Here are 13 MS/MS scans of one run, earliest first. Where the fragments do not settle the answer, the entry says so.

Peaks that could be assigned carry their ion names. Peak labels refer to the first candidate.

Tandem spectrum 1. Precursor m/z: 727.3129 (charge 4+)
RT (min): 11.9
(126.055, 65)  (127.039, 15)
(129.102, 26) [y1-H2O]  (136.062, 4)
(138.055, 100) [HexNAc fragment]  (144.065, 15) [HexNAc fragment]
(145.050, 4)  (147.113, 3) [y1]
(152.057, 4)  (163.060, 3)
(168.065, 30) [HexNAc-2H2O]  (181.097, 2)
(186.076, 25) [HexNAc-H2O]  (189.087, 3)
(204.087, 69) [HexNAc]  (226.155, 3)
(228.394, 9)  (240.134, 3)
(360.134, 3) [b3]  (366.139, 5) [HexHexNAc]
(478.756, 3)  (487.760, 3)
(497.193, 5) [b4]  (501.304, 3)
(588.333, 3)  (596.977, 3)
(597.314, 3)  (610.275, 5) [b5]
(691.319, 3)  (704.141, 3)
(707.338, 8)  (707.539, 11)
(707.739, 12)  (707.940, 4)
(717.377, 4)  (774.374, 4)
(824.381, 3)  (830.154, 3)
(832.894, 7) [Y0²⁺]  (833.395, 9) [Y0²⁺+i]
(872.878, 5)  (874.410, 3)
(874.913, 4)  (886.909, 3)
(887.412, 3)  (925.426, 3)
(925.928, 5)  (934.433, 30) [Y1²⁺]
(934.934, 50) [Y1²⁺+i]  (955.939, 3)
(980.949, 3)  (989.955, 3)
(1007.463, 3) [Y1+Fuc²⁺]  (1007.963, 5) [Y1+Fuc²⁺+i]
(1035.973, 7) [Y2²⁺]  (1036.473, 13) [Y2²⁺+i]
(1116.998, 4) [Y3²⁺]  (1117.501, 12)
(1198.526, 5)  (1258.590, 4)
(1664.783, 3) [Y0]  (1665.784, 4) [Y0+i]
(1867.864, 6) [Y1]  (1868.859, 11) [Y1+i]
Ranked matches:
1. C(+57.02)AQHISFSSRN(+1241.45)ETK | 90%

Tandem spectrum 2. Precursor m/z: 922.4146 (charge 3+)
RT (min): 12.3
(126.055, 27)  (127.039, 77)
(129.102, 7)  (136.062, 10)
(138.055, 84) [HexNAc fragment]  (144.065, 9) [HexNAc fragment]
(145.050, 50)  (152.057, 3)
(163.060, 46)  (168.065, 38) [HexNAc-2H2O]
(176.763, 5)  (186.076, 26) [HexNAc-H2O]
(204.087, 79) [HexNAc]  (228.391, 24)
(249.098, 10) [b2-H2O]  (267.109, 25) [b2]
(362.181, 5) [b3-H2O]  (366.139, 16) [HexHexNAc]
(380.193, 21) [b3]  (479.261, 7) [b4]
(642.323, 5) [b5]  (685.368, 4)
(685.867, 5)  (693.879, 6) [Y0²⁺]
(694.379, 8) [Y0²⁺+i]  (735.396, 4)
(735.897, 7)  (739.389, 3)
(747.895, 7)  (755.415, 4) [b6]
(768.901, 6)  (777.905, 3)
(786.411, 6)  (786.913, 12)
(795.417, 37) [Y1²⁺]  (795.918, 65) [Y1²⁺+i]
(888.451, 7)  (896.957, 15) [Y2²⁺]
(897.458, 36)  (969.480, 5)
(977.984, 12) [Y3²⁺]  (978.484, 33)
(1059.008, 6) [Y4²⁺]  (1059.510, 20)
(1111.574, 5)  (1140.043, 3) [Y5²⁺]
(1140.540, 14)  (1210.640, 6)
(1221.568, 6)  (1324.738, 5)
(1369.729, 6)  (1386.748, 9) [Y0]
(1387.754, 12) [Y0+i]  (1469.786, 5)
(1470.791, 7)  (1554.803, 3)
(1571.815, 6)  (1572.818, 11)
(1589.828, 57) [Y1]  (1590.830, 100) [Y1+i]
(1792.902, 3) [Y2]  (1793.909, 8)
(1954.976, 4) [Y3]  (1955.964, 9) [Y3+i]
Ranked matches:
1. EHIVYLKN(+1378.48)NTR | 90%

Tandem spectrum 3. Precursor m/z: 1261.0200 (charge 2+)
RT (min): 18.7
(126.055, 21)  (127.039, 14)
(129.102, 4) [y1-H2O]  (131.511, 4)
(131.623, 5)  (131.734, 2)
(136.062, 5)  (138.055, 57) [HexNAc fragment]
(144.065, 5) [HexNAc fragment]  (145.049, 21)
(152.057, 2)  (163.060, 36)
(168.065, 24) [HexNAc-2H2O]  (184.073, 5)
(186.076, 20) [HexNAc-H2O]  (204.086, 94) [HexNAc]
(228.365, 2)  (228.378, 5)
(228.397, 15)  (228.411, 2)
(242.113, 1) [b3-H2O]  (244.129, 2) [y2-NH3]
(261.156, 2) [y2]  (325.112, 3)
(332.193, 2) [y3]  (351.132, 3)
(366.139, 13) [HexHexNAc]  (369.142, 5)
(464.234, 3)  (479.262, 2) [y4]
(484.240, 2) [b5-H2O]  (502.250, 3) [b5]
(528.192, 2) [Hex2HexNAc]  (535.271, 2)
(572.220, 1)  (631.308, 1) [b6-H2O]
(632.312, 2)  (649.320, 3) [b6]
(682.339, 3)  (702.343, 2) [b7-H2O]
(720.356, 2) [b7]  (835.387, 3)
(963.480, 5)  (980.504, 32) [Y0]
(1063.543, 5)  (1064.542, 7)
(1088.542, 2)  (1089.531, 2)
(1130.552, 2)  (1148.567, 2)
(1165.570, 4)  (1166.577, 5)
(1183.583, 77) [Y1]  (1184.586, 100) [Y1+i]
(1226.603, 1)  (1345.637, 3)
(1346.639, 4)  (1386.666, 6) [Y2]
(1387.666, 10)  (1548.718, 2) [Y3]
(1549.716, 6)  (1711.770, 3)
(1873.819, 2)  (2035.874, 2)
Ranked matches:
1. ATSLEFAN(+1540.53)K | 90%

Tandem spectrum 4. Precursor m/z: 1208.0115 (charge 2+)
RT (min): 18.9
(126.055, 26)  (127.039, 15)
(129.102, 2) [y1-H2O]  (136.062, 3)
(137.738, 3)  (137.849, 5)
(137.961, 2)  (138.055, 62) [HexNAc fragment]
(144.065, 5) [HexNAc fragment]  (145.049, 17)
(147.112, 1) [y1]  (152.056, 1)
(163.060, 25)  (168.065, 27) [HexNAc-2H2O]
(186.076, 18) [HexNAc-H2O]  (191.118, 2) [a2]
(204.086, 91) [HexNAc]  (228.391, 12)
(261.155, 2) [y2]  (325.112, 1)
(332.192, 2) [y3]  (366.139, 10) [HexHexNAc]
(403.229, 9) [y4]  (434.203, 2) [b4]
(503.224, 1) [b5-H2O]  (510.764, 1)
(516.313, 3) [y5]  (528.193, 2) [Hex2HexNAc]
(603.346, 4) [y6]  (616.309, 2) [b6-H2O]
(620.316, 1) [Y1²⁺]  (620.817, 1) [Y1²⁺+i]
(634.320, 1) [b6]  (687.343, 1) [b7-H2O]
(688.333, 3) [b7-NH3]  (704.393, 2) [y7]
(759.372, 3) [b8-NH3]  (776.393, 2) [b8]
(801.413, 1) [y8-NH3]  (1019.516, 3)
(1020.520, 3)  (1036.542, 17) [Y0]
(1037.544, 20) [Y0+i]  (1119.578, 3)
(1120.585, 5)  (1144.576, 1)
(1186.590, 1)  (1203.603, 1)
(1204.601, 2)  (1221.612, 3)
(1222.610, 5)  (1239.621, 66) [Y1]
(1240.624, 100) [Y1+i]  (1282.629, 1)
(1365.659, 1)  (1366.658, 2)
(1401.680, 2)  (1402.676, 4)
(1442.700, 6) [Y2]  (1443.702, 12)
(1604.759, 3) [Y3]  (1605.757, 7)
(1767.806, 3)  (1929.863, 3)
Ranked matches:
1. AFN(+1378.48)TSIAANK | 90%

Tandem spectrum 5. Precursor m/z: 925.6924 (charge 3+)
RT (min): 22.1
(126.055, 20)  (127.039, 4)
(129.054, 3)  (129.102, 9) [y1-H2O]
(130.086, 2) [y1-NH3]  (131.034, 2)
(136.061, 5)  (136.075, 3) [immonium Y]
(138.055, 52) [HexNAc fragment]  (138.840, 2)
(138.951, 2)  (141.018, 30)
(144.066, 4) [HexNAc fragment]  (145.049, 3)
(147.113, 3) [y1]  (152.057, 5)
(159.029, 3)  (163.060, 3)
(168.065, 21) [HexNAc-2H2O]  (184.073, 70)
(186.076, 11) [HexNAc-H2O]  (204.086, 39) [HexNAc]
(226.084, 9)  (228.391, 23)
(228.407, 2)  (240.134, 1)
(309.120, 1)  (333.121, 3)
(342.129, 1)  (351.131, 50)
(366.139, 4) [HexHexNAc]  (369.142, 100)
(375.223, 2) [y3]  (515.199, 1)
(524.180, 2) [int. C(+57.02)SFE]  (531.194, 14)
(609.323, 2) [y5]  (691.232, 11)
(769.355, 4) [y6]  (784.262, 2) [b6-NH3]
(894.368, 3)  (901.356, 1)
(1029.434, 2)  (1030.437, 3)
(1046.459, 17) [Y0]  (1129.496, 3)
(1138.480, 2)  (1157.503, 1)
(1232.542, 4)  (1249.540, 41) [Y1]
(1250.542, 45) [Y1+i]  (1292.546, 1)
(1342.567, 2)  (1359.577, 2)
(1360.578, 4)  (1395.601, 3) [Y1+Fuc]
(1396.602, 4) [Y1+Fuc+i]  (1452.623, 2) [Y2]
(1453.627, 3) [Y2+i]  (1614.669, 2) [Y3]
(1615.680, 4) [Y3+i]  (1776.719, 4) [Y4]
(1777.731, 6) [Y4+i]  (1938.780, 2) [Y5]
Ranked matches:
1. YN(+1727.61)C(+57.02)SFEVK as its M+1 isotope | 90%

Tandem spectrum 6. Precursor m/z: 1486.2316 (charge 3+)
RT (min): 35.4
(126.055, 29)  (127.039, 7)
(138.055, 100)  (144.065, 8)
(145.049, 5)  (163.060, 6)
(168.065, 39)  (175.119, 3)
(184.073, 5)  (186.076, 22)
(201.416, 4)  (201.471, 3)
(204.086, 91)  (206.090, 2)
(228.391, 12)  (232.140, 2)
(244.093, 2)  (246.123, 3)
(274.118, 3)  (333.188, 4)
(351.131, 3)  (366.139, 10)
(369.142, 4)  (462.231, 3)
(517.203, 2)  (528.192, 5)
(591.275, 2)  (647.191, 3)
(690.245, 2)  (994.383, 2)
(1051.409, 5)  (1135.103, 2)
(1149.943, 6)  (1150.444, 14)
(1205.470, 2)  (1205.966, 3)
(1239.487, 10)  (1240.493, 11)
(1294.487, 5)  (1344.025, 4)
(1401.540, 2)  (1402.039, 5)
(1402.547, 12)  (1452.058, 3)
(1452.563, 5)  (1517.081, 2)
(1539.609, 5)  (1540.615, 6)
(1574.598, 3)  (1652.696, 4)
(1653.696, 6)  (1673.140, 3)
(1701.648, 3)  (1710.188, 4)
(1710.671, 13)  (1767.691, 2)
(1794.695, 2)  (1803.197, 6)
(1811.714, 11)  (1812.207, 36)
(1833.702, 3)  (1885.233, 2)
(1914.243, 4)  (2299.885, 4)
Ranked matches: unknown

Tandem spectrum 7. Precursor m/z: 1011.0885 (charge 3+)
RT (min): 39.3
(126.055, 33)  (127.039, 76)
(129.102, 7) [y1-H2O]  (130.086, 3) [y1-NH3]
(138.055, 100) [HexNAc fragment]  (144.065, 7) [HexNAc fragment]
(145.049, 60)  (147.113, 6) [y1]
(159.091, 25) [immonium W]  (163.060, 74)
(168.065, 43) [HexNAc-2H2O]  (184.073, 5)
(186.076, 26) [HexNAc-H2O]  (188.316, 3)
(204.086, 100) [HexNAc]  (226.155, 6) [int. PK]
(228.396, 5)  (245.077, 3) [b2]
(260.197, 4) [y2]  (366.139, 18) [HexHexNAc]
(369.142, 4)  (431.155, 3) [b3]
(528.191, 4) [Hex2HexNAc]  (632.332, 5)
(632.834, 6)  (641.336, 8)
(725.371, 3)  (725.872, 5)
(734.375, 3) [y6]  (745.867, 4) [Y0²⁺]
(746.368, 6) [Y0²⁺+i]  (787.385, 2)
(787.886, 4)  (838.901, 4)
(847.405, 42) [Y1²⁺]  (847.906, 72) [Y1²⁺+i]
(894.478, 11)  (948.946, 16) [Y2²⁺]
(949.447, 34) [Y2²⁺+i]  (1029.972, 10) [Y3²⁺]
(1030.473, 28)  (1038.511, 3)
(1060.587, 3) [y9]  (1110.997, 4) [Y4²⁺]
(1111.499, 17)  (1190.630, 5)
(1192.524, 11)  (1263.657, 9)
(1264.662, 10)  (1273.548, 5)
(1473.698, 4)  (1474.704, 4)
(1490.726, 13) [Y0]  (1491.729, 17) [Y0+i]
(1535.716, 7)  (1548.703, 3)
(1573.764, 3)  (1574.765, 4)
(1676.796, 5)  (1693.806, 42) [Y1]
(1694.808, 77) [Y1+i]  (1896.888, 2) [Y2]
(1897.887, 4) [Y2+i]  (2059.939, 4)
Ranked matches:
1. DEWPKTN(+1540.53)SSWLK | 90%

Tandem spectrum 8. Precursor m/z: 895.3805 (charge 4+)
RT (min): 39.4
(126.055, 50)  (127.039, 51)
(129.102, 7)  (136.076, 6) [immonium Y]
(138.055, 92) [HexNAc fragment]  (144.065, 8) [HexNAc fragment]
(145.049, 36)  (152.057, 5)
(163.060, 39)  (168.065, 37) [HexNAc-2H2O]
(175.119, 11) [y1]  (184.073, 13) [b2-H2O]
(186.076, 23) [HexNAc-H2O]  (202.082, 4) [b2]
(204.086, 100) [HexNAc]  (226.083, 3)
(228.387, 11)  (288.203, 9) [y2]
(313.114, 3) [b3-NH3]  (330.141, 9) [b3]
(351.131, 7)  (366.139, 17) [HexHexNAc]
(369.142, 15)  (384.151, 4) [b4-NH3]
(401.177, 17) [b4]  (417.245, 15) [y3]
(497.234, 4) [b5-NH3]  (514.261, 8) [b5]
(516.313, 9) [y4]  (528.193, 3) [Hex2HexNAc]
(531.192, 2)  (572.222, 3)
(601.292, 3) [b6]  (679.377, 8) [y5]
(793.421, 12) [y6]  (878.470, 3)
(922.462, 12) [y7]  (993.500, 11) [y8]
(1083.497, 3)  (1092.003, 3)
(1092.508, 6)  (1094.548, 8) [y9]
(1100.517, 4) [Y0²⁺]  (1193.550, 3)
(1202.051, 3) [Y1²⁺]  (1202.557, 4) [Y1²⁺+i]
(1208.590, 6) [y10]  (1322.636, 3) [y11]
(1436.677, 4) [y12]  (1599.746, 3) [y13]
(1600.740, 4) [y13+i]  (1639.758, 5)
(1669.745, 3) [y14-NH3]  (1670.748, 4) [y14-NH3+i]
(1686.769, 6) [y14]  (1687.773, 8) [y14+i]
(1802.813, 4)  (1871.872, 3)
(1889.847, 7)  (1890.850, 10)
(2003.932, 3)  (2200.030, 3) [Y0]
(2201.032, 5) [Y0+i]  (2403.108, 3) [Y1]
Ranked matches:
1. SNQALSYNN(+1378.48)NTAENYVEIR | 90%

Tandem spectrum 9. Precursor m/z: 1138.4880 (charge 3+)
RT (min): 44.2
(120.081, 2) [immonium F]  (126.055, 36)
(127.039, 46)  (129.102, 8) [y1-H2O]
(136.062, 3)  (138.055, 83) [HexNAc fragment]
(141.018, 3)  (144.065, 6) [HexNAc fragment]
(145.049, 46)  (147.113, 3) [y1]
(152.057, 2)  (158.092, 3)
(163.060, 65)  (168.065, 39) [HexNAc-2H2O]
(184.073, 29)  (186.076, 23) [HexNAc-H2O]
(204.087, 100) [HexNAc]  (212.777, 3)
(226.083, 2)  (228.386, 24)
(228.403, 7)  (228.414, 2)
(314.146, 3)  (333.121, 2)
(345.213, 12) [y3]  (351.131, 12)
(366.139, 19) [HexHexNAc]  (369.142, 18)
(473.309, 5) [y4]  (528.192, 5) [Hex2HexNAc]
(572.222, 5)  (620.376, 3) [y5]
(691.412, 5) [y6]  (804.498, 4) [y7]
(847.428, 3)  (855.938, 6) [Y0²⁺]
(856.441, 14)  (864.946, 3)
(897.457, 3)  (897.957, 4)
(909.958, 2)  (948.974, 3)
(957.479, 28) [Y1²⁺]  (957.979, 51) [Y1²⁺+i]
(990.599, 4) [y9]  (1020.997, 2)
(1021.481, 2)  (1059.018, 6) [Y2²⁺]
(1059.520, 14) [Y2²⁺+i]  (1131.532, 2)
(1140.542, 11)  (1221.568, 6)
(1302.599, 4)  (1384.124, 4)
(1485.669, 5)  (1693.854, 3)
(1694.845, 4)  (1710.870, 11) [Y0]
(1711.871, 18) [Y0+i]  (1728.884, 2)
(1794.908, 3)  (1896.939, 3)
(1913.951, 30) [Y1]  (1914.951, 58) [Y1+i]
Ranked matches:
1. ADSEGN(+1702.58)FSVLAFKPTK | 90%

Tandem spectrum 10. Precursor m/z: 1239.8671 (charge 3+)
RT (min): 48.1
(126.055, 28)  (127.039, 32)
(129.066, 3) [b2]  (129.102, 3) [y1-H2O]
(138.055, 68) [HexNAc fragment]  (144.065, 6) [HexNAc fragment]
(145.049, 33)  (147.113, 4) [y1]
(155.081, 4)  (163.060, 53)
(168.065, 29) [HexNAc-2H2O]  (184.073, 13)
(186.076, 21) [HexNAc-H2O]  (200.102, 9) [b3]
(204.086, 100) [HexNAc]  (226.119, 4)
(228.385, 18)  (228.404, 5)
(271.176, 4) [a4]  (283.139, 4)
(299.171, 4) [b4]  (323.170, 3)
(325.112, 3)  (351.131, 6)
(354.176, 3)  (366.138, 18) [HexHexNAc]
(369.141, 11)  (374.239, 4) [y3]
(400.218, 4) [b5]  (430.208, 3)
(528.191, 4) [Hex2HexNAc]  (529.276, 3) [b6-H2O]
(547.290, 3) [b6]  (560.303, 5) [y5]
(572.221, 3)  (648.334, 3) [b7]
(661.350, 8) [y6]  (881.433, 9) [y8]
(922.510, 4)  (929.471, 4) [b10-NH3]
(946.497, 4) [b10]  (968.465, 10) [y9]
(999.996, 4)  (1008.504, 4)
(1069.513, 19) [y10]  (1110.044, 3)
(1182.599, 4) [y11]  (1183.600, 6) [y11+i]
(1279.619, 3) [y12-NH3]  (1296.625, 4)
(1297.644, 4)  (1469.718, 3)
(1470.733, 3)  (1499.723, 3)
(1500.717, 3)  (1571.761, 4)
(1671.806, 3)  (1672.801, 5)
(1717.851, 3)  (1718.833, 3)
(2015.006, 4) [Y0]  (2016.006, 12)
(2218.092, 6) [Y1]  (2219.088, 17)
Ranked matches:
1. GAAVTFTAN(+1702.58)ITSGYTGENLK | 90%

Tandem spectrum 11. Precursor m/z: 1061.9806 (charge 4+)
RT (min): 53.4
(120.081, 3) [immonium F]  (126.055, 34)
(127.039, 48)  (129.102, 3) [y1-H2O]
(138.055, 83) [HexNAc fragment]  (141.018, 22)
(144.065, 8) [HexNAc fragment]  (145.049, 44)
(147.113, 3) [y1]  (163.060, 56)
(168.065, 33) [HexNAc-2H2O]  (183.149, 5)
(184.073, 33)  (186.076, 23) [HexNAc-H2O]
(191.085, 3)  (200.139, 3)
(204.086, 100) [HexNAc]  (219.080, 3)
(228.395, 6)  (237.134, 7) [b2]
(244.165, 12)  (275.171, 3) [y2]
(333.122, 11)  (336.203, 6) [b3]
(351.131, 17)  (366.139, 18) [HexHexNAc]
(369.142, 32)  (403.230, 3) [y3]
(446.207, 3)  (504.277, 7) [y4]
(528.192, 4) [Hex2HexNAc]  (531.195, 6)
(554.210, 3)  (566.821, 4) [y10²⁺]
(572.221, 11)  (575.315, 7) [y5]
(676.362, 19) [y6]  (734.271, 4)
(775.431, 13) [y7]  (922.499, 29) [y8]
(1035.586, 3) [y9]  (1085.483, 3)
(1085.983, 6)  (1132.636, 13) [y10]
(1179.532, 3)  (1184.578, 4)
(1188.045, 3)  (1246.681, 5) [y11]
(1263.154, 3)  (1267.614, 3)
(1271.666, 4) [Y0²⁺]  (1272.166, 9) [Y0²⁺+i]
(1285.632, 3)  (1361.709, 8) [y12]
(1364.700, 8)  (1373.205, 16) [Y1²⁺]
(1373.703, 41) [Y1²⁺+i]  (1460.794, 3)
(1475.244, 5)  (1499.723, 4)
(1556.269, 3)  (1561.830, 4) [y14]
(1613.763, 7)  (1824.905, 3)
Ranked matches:
1. VHVSTN(+1702.58)ETLTVDNPIFVTATQQK | 90%

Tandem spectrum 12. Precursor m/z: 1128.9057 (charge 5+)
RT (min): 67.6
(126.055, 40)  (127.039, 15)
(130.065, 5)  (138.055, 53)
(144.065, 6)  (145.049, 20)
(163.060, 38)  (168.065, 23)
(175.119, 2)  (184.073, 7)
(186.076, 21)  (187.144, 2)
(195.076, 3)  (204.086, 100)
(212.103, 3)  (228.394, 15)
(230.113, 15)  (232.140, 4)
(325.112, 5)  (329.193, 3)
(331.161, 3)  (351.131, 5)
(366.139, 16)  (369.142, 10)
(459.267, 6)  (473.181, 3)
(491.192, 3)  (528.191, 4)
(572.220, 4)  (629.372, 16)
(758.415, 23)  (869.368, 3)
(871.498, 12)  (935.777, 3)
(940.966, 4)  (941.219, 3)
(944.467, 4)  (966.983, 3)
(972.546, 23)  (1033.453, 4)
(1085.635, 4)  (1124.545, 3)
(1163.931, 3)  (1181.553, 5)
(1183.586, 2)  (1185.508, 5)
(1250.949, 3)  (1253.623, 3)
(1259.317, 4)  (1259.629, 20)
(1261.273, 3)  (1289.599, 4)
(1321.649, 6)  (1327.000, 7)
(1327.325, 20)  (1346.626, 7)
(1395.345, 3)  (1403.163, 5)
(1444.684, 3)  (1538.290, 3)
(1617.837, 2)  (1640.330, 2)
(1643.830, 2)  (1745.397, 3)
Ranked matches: not identified

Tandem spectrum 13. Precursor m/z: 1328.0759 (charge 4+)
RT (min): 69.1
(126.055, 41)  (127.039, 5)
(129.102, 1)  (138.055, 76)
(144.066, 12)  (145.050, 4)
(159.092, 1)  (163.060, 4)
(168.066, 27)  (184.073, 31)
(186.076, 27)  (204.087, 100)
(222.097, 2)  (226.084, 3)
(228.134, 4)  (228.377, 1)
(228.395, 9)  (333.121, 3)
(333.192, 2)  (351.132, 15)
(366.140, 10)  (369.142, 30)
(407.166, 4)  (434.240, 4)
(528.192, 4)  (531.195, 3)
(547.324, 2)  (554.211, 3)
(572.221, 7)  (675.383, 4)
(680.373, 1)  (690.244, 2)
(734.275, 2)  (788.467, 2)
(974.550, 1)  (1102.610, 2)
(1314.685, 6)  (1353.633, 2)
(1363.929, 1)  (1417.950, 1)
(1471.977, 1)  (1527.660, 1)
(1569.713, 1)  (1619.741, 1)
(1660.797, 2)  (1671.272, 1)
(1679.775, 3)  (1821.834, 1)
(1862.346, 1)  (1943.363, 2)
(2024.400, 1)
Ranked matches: no reliable match

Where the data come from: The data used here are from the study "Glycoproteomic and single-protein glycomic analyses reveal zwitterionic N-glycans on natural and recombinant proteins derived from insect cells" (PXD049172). Species listed for the study: Spodoptera frugiperda and Trichoplusia ni. Qualitative glycoproteomic survey of the native N-glycoproteome of insect cell lines used for recombinant protein production, looking for non-human glycan features such as phosphorylcholine and glucuronic acid. Whole-cell tryptic digests were enriched for glycopeptides by ion-pairing HILIC, and individual fractions were analysed by LC-MS/MS. These runs are fractions of a single pooled Sf9 sample. Experimental condition: strain: Sf9; material: whole cell lysate; medium: IPL-41 medium without additives; time: 4 days; extract: tryptic glycopeptides, IP-HILIC enriched; fraction: IP-HILIC fraction 35. Digestion: trypsin. Instrument of acquisition: Orbitrap Exploris 480.